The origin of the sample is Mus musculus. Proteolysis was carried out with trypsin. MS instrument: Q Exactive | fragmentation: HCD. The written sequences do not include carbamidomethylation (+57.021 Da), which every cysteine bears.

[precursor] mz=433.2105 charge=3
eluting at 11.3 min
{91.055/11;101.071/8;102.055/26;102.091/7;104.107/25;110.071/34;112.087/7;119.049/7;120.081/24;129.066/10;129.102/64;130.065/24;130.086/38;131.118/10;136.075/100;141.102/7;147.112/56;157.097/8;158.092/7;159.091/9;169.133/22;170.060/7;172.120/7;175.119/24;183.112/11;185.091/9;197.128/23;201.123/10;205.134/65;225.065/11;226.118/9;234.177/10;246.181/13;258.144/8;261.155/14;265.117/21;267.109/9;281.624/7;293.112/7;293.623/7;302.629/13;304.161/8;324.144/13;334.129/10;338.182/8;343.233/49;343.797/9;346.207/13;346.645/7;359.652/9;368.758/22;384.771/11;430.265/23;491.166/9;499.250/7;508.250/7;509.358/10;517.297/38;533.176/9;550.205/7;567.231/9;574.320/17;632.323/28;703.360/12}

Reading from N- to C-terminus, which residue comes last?
Lysine, written K.

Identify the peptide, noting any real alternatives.
NWHEVN(+0.98)SSPVK
Certainty: near certain

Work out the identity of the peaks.
- y1-H2O, 129.102
- y1, 147.112
- y3, 343.233
- y1-NH3, 130.086
- y5, 517.297
- imm(H), 110.071
- y6, 632.323
- imm(E), 102.055
- y4, 430.265
- y2, 246.181
- b4, 567.231
- imm(W), 159.091
- b4-NH3, 550.205
- y3++, 172.120
- y9++, 499.250